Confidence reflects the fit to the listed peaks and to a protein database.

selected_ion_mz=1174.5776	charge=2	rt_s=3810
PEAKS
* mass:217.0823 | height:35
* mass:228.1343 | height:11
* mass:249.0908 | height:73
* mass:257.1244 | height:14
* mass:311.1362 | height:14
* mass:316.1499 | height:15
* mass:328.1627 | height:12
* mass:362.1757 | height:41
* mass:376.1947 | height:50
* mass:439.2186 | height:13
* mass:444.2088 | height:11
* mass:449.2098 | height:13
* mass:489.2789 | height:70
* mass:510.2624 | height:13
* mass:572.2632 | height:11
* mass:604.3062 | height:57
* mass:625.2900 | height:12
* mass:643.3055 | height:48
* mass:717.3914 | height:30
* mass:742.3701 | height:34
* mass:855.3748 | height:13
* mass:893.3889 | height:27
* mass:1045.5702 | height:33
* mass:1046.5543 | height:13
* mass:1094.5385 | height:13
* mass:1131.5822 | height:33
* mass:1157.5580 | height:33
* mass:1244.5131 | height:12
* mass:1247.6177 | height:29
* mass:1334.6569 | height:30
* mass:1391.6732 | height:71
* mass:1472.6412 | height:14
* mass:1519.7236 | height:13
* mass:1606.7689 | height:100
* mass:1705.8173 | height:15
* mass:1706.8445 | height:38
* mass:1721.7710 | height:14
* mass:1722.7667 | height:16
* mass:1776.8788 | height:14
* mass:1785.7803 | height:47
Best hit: SEVQQAVSQGSSDSQILDLSNR
ID confidence: 99%
Alternatives: none in contention
Mods: none
Molecular formula: C94H158N30O40
Calculated mass: 2347.1252 Da
Error: +6.6 ppm
Share of listed intensity explained: 62%
Bond coverage: 15 of 21
Protein match: Poly [ADP-ribose] polymerase 1 (PARP1, P09874)
Position in protein: 714-735
Organism: Homo sapiens
Measured neutral mass: 2347.141 Da
Fragment ions: 217.0823 is b2 | 228.1343 is VQ internal | 257.1244 is QQ internal | 316.1499 is b3 | 328.1627 is QQA internal | 376.1947 is y3 | 444.2088 is b4 | 489.2789 is y4 | 572.2632 is b5 | 604.3062 is y5 | 625.2900 is b6-H2O | 643.3055 is b6 | 717.3914 is y6 | 742.3701 is b7 | 1045.5702 is y9 | 1247.6177 is y11 | 1334.6569 is y12 | 1391.6732 is y13 | 1519.7236 is y14 | 1606.7689 is y15 | 1705.8173 is y16 | 1776.8788 is y17

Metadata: The analysed material came from Homo sapiens. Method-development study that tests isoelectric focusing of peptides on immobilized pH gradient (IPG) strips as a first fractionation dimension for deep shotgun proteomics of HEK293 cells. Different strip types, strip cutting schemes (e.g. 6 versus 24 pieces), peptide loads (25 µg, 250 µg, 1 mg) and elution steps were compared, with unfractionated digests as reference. Sample conditions: run type: fraction series; strain: HEK293; material: cells; dose: 25 µg peptide; fraction: 01. Precursors were fragmented using HCD.